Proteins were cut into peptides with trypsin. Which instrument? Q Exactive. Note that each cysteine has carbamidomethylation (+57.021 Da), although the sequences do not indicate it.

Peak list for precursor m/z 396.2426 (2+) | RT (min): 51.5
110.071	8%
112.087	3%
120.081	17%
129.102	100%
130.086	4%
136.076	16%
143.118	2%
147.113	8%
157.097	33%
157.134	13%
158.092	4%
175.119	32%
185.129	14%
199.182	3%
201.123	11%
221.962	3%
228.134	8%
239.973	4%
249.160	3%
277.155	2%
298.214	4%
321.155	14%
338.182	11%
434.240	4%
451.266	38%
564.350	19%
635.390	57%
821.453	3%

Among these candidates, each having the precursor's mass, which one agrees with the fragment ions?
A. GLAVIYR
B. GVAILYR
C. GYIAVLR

(B)
Matched b and y fragment ions: 3 for A, 7 for B and 1 for C.

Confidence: 0.99
Fragment ions:
112.09 imm. R-NH3
129.10 a2
136.08 imm. Y
157.10 b2
157.13 int AI-CO
158.09 y1-NH3
175.12 y1
185.13 int AI
228.13 b3
249.16 int LY-CO
277.16 int LY
298.21 int AIL
321.16 y2-NH3
338.18 y2
434.24 y3-NH3
451.27 y3
564.35 y4
635.39 y5